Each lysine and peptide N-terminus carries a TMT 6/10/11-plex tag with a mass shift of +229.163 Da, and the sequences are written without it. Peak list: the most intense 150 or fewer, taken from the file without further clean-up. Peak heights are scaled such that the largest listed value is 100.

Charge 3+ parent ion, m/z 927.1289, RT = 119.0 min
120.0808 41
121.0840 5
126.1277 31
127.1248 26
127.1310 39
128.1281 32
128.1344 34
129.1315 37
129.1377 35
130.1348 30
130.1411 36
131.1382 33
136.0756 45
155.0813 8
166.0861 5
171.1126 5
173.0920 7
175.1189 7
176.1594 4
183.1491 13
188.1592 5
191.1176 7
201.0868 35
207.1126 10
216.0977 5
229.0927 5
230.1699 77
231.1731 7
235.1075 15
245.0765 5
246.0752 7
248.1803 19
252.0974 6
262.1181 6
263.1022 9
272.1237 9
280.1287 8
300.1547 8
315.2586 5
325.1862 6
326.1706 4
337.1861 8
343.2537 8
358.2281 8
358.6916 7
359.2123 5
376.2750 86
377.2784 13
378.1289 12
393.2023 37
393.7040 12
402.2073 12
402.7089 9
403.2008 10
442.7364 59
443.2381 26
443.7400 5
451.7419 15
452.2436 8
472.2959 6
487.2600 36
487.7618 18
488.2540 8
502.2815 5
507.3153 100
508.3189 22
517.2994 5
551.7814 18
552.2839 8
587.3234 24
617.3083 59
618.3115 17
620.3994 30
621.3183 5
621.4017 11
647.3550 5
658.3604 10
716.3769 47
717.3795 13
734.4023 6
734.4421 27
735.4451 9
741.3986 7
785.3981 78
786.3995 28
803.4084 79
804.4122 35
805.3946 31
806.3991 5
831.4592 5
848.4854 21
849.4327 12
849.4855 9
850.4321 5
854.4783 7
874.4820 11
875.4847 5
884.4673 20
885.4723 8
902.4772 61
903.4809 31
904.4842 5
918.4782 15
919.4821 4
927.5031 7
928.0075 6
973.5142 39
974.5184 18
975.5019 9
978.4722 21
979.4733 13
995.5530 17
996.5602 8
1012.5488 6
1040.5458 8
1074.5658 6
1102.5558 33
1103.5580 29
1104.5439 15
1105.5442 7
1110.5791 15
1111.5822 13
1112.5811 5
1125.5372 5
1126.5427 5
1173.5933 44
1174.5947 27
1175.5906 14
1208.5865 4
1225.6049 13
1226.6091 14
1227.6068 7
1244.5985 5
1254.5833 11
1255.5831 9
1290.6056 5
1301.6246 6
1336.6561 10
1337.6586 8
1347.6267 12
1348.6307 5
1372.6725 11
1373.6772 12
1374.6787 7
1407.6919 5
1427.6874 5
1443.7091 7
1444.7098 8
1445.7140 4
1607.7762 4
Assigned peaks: 376.2750 (y1), 507.3153 (y2), 620.3994 (y3), 734.4421 (y4), 848.4854 (y5), 995.5530 (y6), 1110.5791 (y7), 1225.6049 (y8), 1372.6725 (y9), 1443.7091 (y10), 358.2281 (b1), 502.2815 (b3), 617.3083 (b4), 716.3769 (b5), 803.4084 (b6), 902.4772 (b7), 973.5142 (b8), 1102.5558 (b9), 1173.5933 (b10), 1336.6561 (b11), 1407.6919 (b12), 359.2123 (y4-17^2), 831.4592 (y5-17), 1208.5865 (y8-17), 785.3981 (b6-18), 884.4673 (b7-18), 874.4820 (a7), 1074.5658 (a9), 171.1126 (internal VA), 173.0920 (internal AE-28), 201.0868 (internal AE), 207.1126 (internal AY-28), 229.0927 (internal NN), 235.1075 (internal AY), 262.1181 (internal FN), 263.1022 (internal FD), 272.1237 (internal AEA), 300.1547 (internal VAE), 378.1289 (internal FDD), 120.0808 (F immonium), 136.0756 (Y immonium), 230.1699 (intact tag), 126.1277 (reporter), 127.1248 (reporter), 127.1310 (reporter), 128.1281 (reporter), 128.1344 (reporter), 129.1315 (reporter), 129.1377 (reporter), 130.1348 (reporter), 130.1411 (reporter), 131.1382 (reporter), 121.0840 (F immonium M+1), 231.1731 (intact tag M+1), 377.2784 (y1 M+1), 508.3189 (y2 M+1), 618.3115 (b4 M+1), 621.4017 (y3 M+1), 717.3795 (b5 M+1), 735.4451 (y4 M+1), 786.3995 (b6-18 M+1), 804.4122 (b6 M+1), 849.4855 (y5 M+1), 875.4847 (a7 M+1), 885.4723 (b7-18 M+1), 903.4809 (b7 M+1), 904.4842 (b7 M+2), 974.5184 (b8 M+1), 996.5602 (y6 M+1), 1103.5580 (b9 M+1), 1111.5822 (y7 M+1), 1112.5811 (y7 M+2), 1174.5947 (b10 M+1), 1175.5906 (b10 M+2), 1226.6091 (y8 M+1), 1227.6068 (y8 M+2), 1337.6586 (b11 M+1), 1373.6772 (y9 M+1), 1374.6787 (y9 M+2), 1444.7098 (y10 M+1), 1445.7140 (y10 M+2)
Sequence: QGSDVSVAEAYAFDDFNNIMK
Conf.: high
Chemical formula: C117[13C]8H189N27[15N]2O40S
Monoisotopic mass: 2778.3576 Da
Matched intensity: 72%
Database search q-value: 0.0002
Protein's organism: Drosophila melanogaster
Neutral mass: 2778.365 Da

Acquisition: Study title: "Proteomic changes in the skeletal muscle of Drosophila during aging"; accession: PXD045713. Material from Drosophila melanogaster was analysed. Experimental condition: run type: fraction series; strain: w1118; material: thorax (skeletal muscle), male; mixed conditions: age 1 week and 8 weeks; fraction: 12. Protease: trypsin. Data were collected with HCD fragmentation on Orbitrap Fusion.